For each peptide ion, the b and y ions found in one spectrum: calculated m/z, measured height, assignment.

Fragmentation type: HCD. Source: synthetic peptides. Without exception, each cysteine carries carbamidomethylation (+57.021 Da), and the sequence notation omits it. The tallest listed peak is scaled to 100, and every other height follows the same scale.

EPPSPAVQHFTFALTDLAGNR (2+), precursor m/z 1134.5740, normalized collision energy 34
175.119 ... 27 (y1)
227.103 ... 8 (b2)
346.183 ... 16 (y3)
417.220 ... 16 (y4)
530.305 ... 89 (y5)
645.331 ... 13 (y6)
746.379 ... 28 (y7)
845.439 ... 8 (y15++)
859.463 ... 20 (y8)
929.484 ... 57 (y17++)
930.500 ... 32 (y9)
973.000 ... 10 (y18++)
1021.526 ... 20 (y19++)
1070.053 ... 60 (y20++)
1077.569 ... 28 (y10)
1178.616 ... 90 (y11)
1325.685 ... 100 (y12)
1462.744 ... 79 (y13)
1590.802 ... 58 (y14)
1689.871 ... 14 (y15)
1857.961 ... 20 (y17)

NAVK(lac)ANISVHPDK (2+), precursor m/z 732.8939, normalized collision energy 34
147.113 ... 18 (y1)
186.087 ... 82 (b2)
262.140 ... 7 (y2)
285.156 ... 76 (b3)
359.193 ... 76 (y3)
485.272 ... 21 (b4)
496.251 ... 35 (y4)
590.820 ... 14 (y10++)
640.354 ... 7 (y11++)
682.352 ... 39 (y6)
783.436 ... 7 (b7)
795.436 ... 17 (y7)
909.479 ... 43 (y8)
980.516 ... 100 (y9)
1106.595 ... 7 (b10)
1180.632 ... 89 (y10)
1279.700 ... 24 (y11)

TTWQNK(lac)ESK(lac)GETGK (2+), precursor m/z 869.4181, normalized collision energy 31
147.113 ... 26 (y1)
203.103 ... 34 (b2)
204.134 ... 94 (y2)
305.182 ... 100 (y3)
389.182 ... 5 (b3)
434.225 ... 28 (y4)
491.246 ... 97 (y5)
524.241 ... 1 (b8++)
611.302 ... 1 (y10++)
631.283 ... 11 (b5)
675.331 ... 22 (y11++)
691.362 ... 25 (y6)
717.331 ... 4 (b11++)
768.370 ... 20 (y12++)
778.394 ... 85 (y7)
796.365 ... 3 (b13++)
831.400 ... 13 (b6)
907.437 ... 92 (y8)
960.442 ... 8 (b7)
1107.553 ... 42 (y9)
1221.596 ... 94 (y10)
1349.654 ... 27 (y11)
1534.702 ... 1 (b12)
1535.734 ... 10 (y12)

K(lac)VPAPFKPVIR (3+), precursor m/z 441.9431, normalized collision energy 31
175.119 ... 25 (y1)
242.666 ... 11 (y4++)
288.203 ... 4 (y2)
300.192 ... 13 (b2)
306.713 ... 3 (y5++)
380.247 ... 5 (y6++)
387.271 ... 1 (y3)
428.774 ... 100 (y7++)
464.292 ... 13 (y8++)
468.282 ... 4 (b4)
484.324 ... 51 (y4)
512.819 ... 50 (y9++)
562.353 ... 5 (y10++)
565.334 ... 1 (b5)
612.419 ... 13 (y5)
712.403 ... 1 (b6)
759.488 ... 10 (y6)
856.540 ... 20 (y7)
927.577 ... 6 (y8)

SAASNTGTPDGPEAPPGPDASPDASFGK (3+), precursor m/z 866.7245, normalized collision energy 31
147.113 ... 14 (y1)
159.076 ... 12 (b2)
204.134 ... 7 (y2)
230.114 ... 6 (b3)
317.146 ... 6 (b4)
351.203 ... 2 (y3)
431.188 ... 1 (b5)
438.235 ... 1 (y4)
509.272 ... 16 (y5)
532.236 ... 3 (b6)
546.254 ... 8 (y11++)
623.291 ... 12 (y13++)
624.299 ... 14 (y6)
671.817 ... 100 (y14++)
690.305 ... 2 (b8)
721.352 ... 8 (y7)
808.384 ... 8 (y8)
879.421 ... 3 (y9)
902.385 ... 2 (b10)
906.408 ... 3 (y19++)
954.934 ... 3 (y20++)
1056.459 ... 1 (b12)
1091.500 ... 4 (y11)
1148.522 ... 6 (y12)
1185.502 ... 1 (b13)
1245.575 ... 11 (y13)
1256.539 ... 5 (b14)
1342.627 ... 15 (y14)

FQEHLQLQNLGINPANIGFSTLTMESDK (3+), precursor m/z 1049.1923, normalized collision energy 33
147.113 ... 15 (y1)
175.090 ... 6 (y3++)
262.140 ... 5 (y2)
276.134 ... 13 (b2)
349.172 ... 20 (y3)
478.214 ... 18 (y4)
512.764 ... 5 (b8++)
542.236 ... 17 (b4)
569.786 ... 16 (b9++)
609.255 ... 16 (y5)
626.328 ... 9 (b10++)
654.838 ... 12 (b11++)
655.320 ... 21 (b5)
710.303 ... 39 (y6)
783.378 ... 40 (b6)
805.890 ... 6 (y15++)
823.387 ... 17 (y7)
896.462 ... 33 (b7)
924.434 ... 16 (y8)
1011.466 ... 31 (y9)
1024.521 ... 23 (b8)
1138.564 ... 27 (b9)
1158.535 ... 26 (y10)
1215.556 ... 100 (y11)
1251.648 ... 26 (b10)
1308.670 ... 39 (b11)
1328.640 ... 26 (y12)
1421.754 ... 11 (b12)
1442.683 ... 28 (y13)
1513.720 ... 7 (y14)
1535.797 ... 17 (b13)
1610.773 ... 31 (y15)

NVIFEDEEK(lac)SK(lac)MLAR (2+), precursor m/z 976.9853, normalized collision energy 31
175.119 ... 9 (y1)
214.119 ... 11 (b2)
246.156 ... 2 (y2)
327.203 ... 8 (b3)
359.240 ... 1 (y3)
474.271 ... 1 (b4)
490.281 ... 3 (y4)
618.319 ... 1 (y9++)
690.397 ... 2 (y5)
718.341 ... 1 (b6)
732.349 ... 1 (b11++)
740.353 ... 1 (y11++)
777.429 ... 4 (y6)
813.888 ... 1 (y12++)
847.383 ... 2 (b7)
976.426 ... 100 (b8)
1106.587 ... 1 (y8)
1235.630 ... 1 (y9)
1263.574 ... 1 (b10)
1350.657 ... 3 (y10)
1479.700 ... 3 (y11)
1626.768 ... 4 (y12)
1739.852 ... 1 (y13)
1778.852 ... 1 (b14)

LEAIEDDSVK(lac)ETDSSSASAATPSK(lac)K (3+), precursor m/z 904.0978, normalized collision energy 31
147.113 ... 10 (y1)
243.134 ... 49 (b2)
266.160 ... 1 (y4++)
314.171 ... 61 (b3)
347.229 ... 11 (y2)
427.255 ... 9 (b4)
434.261 ... 13 (y3)
466.756 ... 1 (y9++)
531.314 ... 100 (y4)
556.298 ... 6 (b5)
586.788 ... 9 (b10++)
632.361 ... 32 (y5)
651.309 ... 5 (b11++)
671.325 ... 9 (b6)
701.833 ... 4 (b12++)
703.398 ... 41 (y6)
774.436 ... 19 (y7)
786.352 ... 4 (b7)
802.862 ... 2 (b14++)
861.468 ... 48 (y8)
873.384 ... 2 (b8)
919.455 ... 1 (y17++)
932.505 ... 14 (y9)
972.452 ... 5 (b9)
1004.447 ... 1 (b19++)
1019.537 ... 5 (y10)
1106.569 ... 1 (y11)

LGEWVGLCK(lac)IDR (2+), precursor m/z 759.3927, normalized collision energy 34
171.113 ... 29 (b2)
175.119 ... 46 (y1)
290.146 ... 9 (y2)
300.155 ... 100 (b3)
403.230 ... 5 (y3)
486.235 ... 11 (b4)
585.303 ... 6 (b5)
603.346 ... 3 (y4)
614.823 ... 5 (b10++)

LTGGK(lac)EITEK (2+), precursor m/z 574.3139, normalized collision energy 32
147.113 ... 100 (y1)
215.139 ... 42 (b2)
276.155 ... 51 (y2)
329.182 ... 9 (b4)
377.203 ... 31 (y3)
410.227 ... 8 (y6++)
438.737 ... 5 (y7++)
467.248 ... 6 (y8++)
490.287 ... 11 (y4)
501.261 ... 7 (b9++)
517.772 ... 21 (y9++)
529.298 ... 5 (b5)
619.330 ... 18 (y5)
658.341 ... 26 (b6)
771.425 ... 1 (b7)
819.446 ... 7 (y6)
872.472 ... 5 (b8)
876.467 ... 8 (y7)
933.489 ... 79 (y8)
1034.536 ... 28 (y9)

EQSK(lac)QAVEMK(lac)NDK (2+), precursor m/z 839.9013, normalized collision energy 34
147.113 ... 15 (y1)
258.108 ... 24 (b2)
262.140 ... 15 (y2)
345.140 ... 7 (b3)
376.183 ... 53 (y3)
545.257 ... 3 (b4)
576.299 ... 58 (y4)
707.339 ... 64 (y5)
744.352 ... 6 (b6)
836.382 ... 87 (y6)
935.450 ... 80 (y7)
1006.487 ... 100 (y8)
1134.546 ... 53 (y9)
1334.662 ... 14 (y10)
1421.694 ... 35 (y11)

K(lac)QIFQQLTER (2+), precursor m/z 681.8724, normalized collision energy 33
175.119 ... 23 (y1)
304.162 ... 6 (y2)
329.182 ... 76 (b2)
359.200 ... 4 (b5++)
405.209 ... 14 (y3)
442.266 ... 24 (b3)
518.293 ... 10 (y4)
589.334 ... 4 (b4)
646.352 ... 15 (y5)
774.410 ... 35 (y6)
921.479 ... 95 (y7)
1034.563 ... 100 (y8)
1162.621 ... 22 (y9)